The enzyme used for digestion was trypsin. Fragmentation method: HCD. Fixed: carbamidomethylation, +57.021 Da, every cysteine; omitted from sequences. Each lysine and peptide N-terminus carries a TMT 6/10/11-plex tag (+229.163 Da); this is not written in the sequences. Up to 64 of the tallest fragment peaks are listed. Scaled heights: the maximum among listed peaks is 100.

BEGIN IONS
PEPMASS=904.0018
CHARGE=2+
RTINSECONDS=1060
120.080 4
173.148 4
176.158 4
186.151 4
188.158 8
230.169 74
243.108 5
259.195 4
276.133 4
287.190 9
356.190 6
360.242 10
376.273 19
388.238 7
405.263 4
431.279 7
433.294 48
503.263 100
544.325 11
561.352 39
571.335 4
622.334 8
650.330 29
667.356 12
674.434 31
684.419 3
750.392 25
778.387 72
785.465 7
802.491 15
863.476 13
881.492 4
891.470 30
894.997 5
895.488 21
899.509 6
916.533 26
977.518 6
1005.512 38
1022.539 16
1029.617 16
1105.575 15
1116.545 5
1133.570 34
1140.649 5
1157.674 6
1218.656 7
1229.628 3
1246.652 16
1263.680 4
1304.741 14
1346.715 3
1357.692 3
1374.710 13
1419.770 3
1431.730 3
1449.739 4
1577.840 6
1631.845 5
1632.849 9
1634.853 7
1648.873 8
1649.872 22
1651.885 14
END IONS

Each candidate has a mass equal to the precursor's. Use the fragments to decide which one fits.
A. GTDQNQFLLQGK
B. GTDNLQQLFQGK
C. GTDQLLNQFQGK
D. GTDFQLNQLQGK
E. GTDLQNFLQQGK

Choice D, GTDFQLNQLQGK.

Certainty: 99%
Fragment assignments: 376.273 (y1); 433.294 (y2); 561.352 (y3); 674.434 (y4); 802.491 (y5); 916.533 (y6); 1029.617 (y7); 1157.674 (y8); 1304.741 (y9); 1419.770 (y10); 287.190 (b1); 388.238 (b2); 503.263 (b3); 650.330 (b4); 778.387 (b5); 891.470 (b6); 1005.512 (b7); 1133.570 (b8); 1246.652 (b9); 1374.710 (b10); 1431.730 (b11); 544.325 (y3-NH3); 785.465 (y5-NH3); 899.509 (y6-NH3); 1140.649 (y8-NH3); 1116.545 (b8-NH3); 1229.628 (b9-NH3); 1357.692 (b10-NH3); 259.195 (a1); 360.242 (a2); 622.334 (a4); 750.392 (a5); 863.476 (a6); 977.518 (a7); 1105.575 (a8); 1218.656 (a9); 1346.715 (a10); 894.997 (p-H2O 2+); 895.488 (p-NH3 2+); 243.108 (internal NQ); 276.133 (internal FQ); 356.190 (internal QLN); 120.080 (F immonium); 230.169 (tag ion)